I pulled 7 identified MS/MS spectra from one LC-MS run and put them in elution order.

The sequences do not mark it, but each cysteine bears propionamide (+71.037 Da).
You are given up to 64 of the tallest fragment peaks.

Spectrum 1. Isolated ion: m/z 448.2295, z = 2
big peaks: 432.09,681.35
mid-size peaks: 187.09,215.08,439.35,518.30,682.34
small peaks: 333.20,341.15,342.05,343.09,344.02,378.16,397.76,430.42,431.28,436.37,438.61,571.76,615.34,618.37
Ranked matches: {"TLYGENAK": "strong, 90%"}
Mods: none
Calculated monoisotopic mass: 894.4447 Da
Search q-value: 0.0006
Annotation: 518.30 -> y5 | 681.35 -> y6 +Y | 341.15 -> y6^2 | 215.08 -> b2 +TL | 378.16 -> b3 +Y | 187.09 -> a2 | 439.35 -> p-H2O^2 | 682.34 -> y6 iso1

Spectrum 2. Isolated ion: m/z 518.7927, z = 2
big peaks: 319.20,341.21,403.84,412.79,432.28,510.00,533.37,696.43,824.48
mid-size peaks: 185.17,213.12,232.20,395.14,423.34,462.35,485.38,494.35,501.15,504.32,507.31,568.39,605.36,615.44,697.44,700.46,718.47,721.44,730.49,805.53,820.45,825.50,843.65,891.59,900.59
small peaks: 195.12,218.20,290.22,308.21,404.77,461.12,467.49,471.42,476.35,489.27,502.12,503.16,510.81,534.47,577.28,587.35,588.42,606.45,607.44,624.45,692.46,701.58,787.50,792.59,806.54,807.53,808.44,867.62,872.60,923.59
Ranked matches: {"LVQYTISGR": "very strong, 99%"}
Mods: none
Calculated monoisotopic mass: 1035.5713 Da
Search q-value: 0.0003
Annotation: 232.20 -> y2 +GR | 319.20 -> y3 +S | 432.28 -> y4 +I | 533.37 -> y5 +T | 696.43 -> y6 +Y | 824.48 -> y7 +Q | 412.79 -> y7^2 | 923.59 -> y8 +V | 462.35 -> y8^2 | 213.12 -> b2 +LV | 341.21 -> b3 +Q | 504.32 -> b4 +Y | 605.36 -> b5 +T | 718.47 -> b6 +I | 805.53 -> b7 +S | 807.53 -> y7-NH3 | 403.84 -> y7-H2O^2 | 195.12 -> b2-H2O | 587.35 -> b5-H2O | 700.46 -> b6-H2O | 787.50 -> b7-H2O | 185.17 -> a2 | 476.35 -> a4 | 510.00 -> p-H2O^2 | 534.47 -> y5 iso1 | 606.45 -> b5 iso1 | 697.44 -> y6 iso1 | 701.58 -> b6-H2O iso1 | 808.44 -> y7-NH3 iso1 | 825.50 -> y7 iso1

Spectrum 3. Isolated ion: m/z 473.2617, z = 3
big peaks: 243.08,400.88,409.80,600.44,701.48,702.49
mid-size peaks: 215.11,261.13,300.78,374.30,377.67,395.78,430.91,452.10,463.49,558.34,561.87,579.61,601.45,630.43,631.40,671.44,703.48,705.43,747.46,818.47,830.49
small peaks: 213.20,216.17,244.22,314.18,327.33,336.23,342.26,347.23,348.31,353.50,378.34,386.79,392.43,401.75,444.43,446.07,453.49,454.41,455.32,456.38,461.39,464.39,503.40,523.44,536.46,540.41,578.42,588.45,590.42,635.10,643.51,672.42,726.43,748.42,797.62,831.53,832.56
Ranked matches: {"NKDISLM(ox)PGVSIK": "very strong, 99%"}
Mods: oxidation on M7
Calculated monoisotopic mass: 1416.7647 Da
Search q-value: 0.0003
Annotation: 347.23 -> y3 +SIK | 503.40 -> y5 +GV | 600.44 -> y6 +P | 300.78 -> y6^2 | 747.46 -> y7 +M(ox) | 374.30 -> y7^2 | 430.91 -> y8^2 +L | 588.45 -> y11^2 +DIS | 243.08 -> b2 +NK | 558.34 -> b5 +DIS | 671.44 -> b6 +L | 336.23 -> b6^2 | 818.47 -> b7 +M(ox) | 409.80 -> b7^2 | 536.46 -> b10^2 +PGV | 540.41 -> b5-H2O | 400.88 -> b7-H2O^2 | 215.11 -> a2 | 579.61 -> y11-H2O^2 or b11^2 | 601.45 -> y6 iso1 | 672.42 -> b6 iso1 | 748.42 -> y7 iso1

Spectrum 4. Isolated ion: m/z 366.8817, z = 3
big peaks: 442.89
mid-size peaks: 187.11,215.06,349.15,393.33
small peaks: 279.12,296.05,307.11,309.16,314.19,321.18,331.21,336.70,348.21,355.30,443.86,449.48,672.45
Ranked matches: {"DVVIVAAHFK": "strong, 90%"}
Mods: none
Calculated monoisotopic mass: 1097.6233 Da
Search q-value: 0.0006
Annotation: 393.33 -> y7^2 | 442.89 -> y8^2 +V | 215.06 -> b2 +DV | 187.11 -> a2

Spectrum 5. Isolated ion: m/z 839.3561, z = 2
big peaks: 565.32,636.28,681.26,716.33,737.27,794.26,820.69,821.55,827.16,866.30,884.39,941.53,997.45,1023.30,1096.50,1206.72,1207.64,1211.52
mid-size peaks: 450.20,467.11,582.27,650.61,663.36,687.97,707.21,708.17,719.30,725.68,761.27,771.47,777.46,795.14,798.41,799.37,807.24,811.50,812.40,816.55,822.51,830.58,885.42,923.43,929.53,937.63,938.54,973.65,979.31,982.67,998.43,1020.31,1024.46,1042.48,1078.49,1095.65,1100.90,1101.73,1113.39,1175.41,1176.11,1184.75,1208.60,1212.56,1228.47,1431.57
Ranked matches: {"DMGYDVLM(ox)TADSTSR": "very strong, 99%"}
Mods: oxidation on M8
Calculated monoisotopic mass: 1676.7022 Da
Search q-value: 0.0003
Annotation: 450.20 -> y4 | 565.32 -> y5 +D | 636.28 -> y6 +A | 737.27 -> y7 +T | 884.39 -> y8 +M(ox) | 997.45 -> y9 +L | 1096.50 -> y10 +V | 1211.52 -> y11 +D | 687.97 -> y12^2 +Y | 1431.57 -> y13 +G | 716.33 -> y13^2 | 467.11 -> b4 | 582.27 -> b5 +D | 681.26 -> b6 +V | 794.26 -> b7 +L | 1042.48 -> b9 +M(ox)T | 1113.39 -> b10 +A | 1228.47 -> b11 +D | 719.30 -> y7-H2O | 1078.49 -> y10-H2O | 923.43 -> b8-H2O | 830.58 -> p-H2O^2 | 795.14 -> b7 iso1 | 885.42 -> y8 iso1 | 998.43 -> y9 iso1 | 1212.56 -> y11 iso1

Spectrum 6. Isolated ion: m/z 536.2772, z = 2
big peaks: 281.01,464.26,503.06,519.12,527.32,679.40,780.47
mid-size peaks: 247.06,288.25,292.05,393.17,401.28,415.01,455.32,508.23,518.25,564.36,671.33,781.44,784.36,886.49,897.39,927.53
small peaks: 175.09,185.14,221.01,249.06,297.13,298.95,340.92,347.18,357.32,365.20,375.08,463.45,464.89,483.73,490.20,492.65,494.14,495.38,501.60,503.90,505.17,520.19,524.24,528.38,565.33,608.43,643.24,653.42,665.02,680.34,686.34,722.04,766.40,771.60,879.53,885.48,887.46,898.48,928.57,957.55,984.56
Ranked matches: {"SGFTDYLLR": "very strong, 99%"}
Mods: none
Calculated monoisotopic mass: 1070.5397 Da
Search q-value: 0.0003
Annotation: 175.09 -> y1 +R | 288.25 -> y2 +L | 401.28 -> y3 +L | 564.36 -> y4 +Y | 679.40 -> y5 +D | 780.47 -> y6 +T | 927.53 -> y7 +F | 464.26 -> y7^2 | 292.05 -> b3 +SGF | 393.17 -> b4 +T | 508.23 -> b5 +D | 671.33 -> b6 +Y | 784.36 -> b7 +L | 897.39 -> b8 +L | 455.32 -> y7-H2O^2 | 483.73 -> y8-H2O^2 | 490.20 -> b5-H2O | 653.42 -> b6-H2O | 766.40 -> b7-H2O | 879.53 -> b8-H2O | 527.32 -> p-H2O^2 | 565.33 -> y4 iso1 | 680.34 -> y5 iso1 | 781.44 -> y6 iso1 | 898.48 -> b8 iso1 | 928.57 -> y7 iso1

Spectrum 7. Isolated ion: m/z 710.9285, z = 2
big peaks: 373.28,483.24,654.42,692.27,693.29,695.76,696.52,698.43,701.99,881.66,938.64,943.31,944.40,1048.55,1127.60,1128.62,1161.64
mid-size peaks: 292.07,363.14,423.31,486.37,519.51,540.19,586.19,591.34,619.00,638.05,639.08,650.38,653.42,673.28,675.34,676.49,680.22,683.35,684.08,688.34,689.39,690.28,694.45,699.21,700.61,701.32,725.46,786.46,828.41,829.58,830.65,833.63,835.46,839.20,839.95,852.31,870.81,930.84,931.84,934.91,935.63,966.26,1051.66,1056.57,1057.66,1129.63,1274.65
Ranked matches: {"(ac)-AAGQLGGQPIIILK": "very strong, 99%"}
Mods: acetylation on the N-terminus
Calculated monoisotopic mass: 1419.8450 Da
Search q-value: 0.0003
Annotation: 373.28 -> y3 +ILK | 486.37 -> y4 +I | 696.52 -> y6 +PI | 881.66 -> y8 +GQ | 938.64 -> y9 +G | 1051.66 -> y10 +L | 619.00 -> y12^2 +GQ | 654.42 -> y13^2 +A | 483.24 -> b5 | 540.19 -> b6 +G | 725.46 -> b8 +GQ | 935.63 -> b10 +PI | 1048.55 -> b11 +I | 1161.64 -> b12 +I | 1274.65 -> b13 +L | 701.99 -> p-H2O^2

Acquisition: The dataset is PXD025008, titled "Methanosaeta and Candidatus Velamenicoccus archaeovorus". Experimental condition: run type: fraction series; organism: Methanosaeta and Candidatus Velamenicoccus archaeovorus (enrichment culture); material: cells; medium: methanogenic medium with limonene as carbon source; fraction: gel slice 02. The peptides result from digestion with trypsin. Run on LTQ Orbitrap Velos, fragmented with CID. The fragment scans are low resolution (about ±0.5 m/z).